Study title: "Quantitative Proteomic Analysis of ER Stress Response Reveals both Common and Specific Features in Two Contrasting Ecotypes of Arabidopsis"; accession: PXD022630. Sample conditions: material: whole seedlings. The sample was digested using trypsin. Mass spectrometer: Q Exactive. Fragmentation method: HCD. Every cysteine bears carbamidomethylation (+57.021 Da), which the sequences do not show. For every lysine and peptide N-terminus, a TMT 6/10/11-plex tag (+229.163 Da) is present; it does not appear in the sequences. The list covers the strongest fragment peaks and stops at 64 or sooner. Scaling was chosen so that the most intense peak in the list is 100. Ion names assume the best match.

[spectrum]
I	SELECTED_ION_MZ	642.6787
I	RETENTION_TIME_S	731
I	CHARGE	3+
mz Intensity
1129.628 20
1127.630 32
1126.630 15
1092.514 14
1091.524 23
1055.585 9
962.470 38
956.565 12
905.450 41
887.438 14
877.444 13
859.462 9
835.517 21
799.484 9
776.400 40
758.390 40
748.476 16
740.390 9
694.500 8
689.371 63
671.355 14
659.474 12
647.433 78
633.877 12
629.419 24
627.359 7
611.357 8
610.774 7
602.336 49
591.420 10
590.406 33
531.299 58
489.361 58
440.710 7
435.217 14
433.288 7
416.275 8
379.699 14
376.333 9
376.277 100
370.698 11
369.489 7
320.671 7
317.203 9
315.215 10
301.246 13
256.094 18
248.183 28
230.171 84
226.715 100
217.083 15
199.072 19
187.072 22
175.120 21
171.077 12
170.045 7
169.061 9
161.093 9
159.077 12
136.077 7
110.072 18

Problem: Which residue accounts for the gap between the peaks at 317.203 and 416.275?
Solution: For a gap of 99.072, the match is valine (V), with residue mass 99.068.

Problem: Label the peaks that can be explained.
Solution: 376.28 is y1; 489.36 is y2; 590.41 is y3; 647.43 is y4; 748.48 is y5; 835.52 is y6; 317.20 is b1; 416.28 is b2; 531.30 is b3; 602.34 is b4; 689.37 is b5; 776.40 is b6; 905.45 is b7; 962.47 is b8; 1091.52 is b9; 629.42 is y4-H2O; 315.22 is y4-H2O++; 671.36 is b5-H2O; 758.39 is b6-H2O; 887.44 is b7-H2O; 877.44 is a7; 159.08 is internal AS; 187.07 is internal DA; 199.07 is internal SE-H2O; 217.08 is internal SE; 230.17 is whole tag; 591.42 is y3 iso1; 1092.51 is b9 iso1

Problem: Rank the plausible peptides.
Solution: SVDASSEGESTGTLK - 0.99

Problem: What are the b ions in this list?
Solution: b1, b2, b3, b4, b5, b6, b7, b8 and b9.